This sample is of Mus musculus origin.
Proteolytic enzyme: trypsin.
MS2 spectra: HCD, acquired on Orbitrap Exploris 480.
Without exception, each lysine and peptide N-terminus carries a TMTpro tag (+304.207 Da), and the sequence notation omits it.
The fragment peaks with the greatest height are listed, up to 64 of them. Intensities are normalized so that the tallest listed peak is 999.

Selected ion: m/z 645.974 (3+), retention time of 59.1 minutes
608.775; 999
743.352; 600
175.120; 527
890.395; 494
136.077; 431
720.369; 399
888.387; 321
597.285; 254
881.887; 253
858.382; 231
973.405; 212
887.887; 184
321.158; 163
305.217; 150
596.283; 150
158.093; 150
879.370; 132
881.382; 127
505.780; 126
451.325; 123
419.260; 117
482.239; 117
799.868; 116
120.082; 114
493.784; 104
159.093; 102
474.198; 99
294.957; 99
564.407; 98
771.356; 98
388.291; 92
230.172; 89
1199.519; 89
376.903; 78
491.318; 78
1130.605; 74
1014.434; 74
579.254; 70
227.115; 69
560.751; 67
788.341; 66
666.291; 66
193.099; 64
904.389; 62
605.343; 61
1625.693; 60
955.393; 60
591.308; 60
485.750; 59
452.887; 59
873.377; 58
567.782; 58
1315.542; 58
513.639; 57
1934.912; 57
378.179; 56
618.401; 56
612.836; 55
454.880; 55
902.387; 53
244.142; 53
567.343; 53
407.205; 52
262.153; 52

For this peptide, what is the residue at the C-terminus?
R, that is, arginine.

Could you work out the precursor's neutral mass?
Neutral mass = 3 × (m/z − 1.00728) = 1934.900 Da.

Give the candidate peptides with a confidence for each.
GGWDSRDDFNSGYR
Confidence in the match: very high

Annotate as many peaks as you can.
120.082 → F immonium
136.077 → Y immonium
158.093 → y1-17
159.093 → W immonium
175.120 → y1
244.142 → int. SR
305.217 → cleaved tag
321.158 → y2-17
378.179 → y3-17
419.260 → b2
474.198 → int. DSRD
482.239 → y4
579.254 → y5-17
596.283 → y5
597.285 → b8(2+)
605.343 → b3
608.775 → y10(2+)
666.291 → y11(2+)
720.369 → b4
743.352 → y6
771.356 → b11(2+)
799.868 → b12(2+)
858.382 → y7
955.393 → y8-18
973.405 → y8
1199.519 → y10-17

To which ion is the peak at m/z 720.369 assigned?
Peak at m/z 720.369, assigned b4: the first 4 residues (GGWD), charge 1+.

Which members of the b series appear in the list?
b2, b3, b4, b8, b11 and b12.

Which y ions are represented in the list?
y1, y4, y5, y6, y7, y8, y10 and y11.